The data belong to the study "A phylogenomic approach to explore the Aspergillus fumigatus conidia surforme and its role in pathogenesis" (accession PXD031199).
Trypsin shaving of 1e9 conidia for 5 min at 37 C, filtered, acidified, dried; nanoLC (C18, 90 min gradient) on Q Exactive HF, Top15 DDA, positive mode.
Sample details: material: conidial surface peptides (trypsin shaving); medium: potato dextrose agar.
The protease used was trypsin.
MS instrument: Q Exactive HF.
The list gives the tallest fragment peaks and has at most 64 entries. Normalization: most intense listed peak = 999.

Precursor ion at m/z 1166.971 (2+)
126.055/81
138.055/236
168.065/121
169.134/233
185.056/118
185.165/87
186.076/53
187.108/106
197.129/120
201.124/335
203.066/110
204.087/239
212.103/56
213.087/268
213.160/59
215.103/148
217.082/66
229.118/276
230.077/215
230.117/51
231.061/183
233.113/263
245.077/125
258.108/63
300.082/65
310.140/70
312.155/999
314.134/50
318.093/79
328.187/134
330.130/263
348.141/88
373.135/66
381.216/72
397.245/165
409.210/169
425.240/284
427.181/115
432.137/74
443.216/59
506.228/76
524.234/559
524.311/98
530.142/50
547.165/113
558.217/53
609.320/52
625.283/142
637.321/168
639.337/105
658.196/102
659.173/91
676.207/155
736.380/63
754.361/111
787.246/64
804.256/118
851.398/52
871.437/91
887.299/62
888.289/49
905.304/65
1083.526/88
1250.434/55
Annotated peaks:
* 233.113 = y(2) +DV
* 348.141 = y(3) +D
* 871.437 = y(8)
* 1083.526 = y(10) +PD
* 230.077 = b(2) +ND
* 432.137 = b(4) +SD
* 547.165 = b(5) +D
* 676.207 = b(6) +E
* 804.256 = b(7) +Q
* 905.304 = b(8) +T
* 1250.434 = b(11) +EDT
* 215.103 = y(2)-H2O
* 330.130 = y(3)-H2O
* 300.082 = b(3)-NH3
* 530.142 = b(5)-NH3
* 658.196 = b(6)-H2O
* 659.173 = b(6)-NH3
* 787.246 = b(7)-NH3
* 887.299 = b(8)-H2O
* 888.289 = b(8)-NH3
* 310.140 = internal PDP
* 312.155 = internal DPV
* 314.134 = internal DTP
* 318.093 = internal DSD
* 328.187 = internal VDI
* 373.135 = internal DEQ
* 409.210 = internal PDPV
* 425.240 = internal PVDI
* 427.181 = internal DPVD
* 443.216 = internal DIVD
* 524.234 = internal PDPVD
* 524.311 = internal PVDIV
* 637.321 = internal PDPVDI
* 639.337 = internal PVDIVD
What it could be:
1. NDSDDEQTEDTPDPVDIVDDV (0.99)
Mods: none
Elemental formula: C93H141N23O47
Calculated monoisotopic mass: 2331.9350 Da
Explained intensity: 58%
Precursor neutral mass: 2331.927 Da
Cleavage: one end was not made by the enzyme
Stretches of unproven order: N1-D2, S3-D4, E9-T11, P12-D13, P14-V18, D20-V21